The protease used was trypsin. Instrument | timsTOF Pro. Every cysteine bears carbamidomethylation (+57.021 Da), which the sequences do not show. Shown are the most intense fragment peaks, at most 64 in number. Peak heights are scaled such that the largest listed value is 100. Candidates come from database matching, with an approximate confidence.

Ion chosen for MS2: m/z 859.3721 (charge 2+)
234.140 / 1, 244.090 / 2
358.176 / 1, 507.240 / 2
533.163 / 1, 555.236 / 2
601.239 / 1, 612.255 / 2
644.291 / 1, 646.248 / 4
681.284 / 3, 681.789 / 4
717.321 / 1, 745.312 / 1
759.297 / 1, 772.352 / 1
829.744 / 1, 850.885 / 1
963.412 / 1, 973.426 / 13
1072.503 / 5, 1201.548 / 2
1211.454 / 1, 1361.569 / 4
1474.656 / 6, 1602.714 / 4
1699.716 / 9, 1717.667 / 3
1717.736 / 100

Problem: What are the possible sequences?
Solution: DGAICEVSNQHGTDSK [very strong, 99%]

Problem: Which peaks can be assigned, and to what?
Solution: y(2) at 234.14, y(5) at 507.24, y(6) at 644.29, y(7) at 772.35, y(9) at 973.43, y(10) at 1072.50, y(11) at 1201.55, y(12) at 1361.57, y(12)^2 at 681.28, y(13) at 1474.66, y(15) at 1602.71, b(3) at 244.09, b(6) at 646.25, b(7) at 745.31, a(7) at 717.32, parent at 1717.74, y(12)^2+i at 681.79